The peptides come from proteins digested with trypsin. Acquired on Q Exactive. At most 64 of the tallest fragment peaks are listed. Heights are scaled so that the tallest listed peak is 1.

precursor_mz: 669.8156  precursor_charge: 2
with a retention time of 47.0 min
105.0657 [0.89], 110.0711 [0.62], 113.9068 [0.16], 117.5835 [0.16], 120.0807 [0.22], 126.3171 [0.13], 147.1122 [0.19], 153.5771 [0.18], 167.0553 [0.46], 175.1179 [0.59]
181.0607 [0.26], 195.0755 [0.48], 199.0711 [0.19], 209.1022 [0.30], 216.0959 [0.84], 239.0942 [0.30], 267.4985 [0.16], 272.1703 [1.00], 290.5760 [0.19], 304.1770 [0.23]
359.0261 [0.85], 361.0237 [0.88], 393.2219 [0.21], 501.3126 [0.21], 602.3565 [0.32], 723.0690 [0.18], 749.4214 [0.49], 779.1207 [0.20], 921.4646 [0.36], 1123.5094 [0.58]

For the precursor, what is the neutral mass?
Evaluating 2 × (m/z − 1.00728) gives 1337.617 Da.

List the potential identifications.
SQSDGDFTLNVR
Match confidence: 0.99

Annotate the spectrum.
- 120.08: imm F
- 175.12: y1
- 199.07: b2-NH3
- 216.10: b2
- 501.31: y4
- 602.36: y5
- 749.42: y6
- 921.46: y8
- 1123.51: y10

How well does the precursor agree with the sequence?
Theoretical m/z 669.8179; mass error -3.4 ppm.

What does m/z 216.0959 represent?
At m/z 216.0959: b2, corresponding to the first 2 residues (SQ), charge 1+.

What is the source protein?
Carbamoyltransferase (NITMOv2_3683, A0A0K2GGI8), residues 228 to 239.